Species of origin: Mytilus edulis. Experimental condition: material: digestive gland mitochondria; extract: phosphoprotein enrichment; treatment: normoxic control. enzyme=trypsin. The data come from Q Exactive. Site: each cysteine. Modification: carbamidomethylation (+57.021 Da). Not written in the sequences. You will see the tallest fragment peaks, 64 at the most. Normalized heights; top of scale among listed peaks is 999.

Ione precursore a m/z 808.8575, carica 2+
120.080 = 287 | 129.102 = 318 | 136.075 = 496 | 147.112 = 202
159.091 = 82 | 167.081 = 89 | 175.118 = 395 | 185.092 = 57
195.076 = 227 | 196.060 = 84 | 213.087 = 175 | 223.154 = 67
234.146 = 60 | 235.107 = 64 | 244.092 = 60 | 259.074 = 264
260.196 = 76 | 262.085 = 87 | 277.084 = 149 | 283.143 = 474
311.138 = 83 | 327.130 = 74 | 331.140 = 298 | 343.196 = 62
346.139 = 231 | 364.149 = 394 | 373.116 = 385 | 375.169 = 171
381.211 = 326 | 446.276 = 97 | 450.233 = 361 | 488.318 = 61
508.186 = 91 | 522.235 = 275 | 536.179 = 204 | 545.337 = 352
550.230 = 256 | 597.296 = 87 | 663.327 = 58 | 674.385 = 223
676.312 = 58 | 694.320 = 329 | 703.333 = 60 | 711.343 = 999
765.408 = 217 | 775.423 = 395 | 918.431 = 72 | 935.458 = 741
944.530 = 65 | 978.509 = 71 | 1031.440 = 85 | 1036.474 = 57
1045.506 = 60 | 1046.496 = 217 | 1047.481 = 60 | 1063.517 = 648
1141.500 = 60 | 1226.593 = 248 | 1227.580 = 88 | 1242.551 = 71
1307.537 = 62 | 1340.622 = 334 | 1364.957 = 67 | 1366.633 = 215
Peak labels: 175.118 [y1 +R], 488.318 [y4 +SLL], 545.337 [y5 +G], 674.385 [y6 +E], 775.423 [y7 +T], 935.458 [y8 +C], 1063.517 [y9 +Q], 1340.622 [y11 +NY], 277.084 [b2 +EM[+15.9949]], 918.431 [y8-NH3], 1045.506 [y9-H2O], 1046.496 [y9-NH3], 213.087 [b2-CH4SO], 259.074 [b2-H2O], 327.130 [b3-CH4SO], 373.116 [b3-H2O], 536.179 [b4-H2O], 262.085 [internal M[+15.9949]N], 136.075 [imm Y]
Possible peptides:
1) EM[+15.9949]NYQCTEGSLLR	0.99
Mods: oxidation on M2
Formula: C65H105N19O25S2
Calculated monoisotopic mass: 1615.6970 Da
Mass error: +2.1 ppm
Bonds covered: 8 of 12
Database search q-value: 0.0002
Organism: Mytilus edulis
Measured neutral mass: 1615.700 Da
Stretches of unproven order: E1-M2, N3-Y4, S10-L12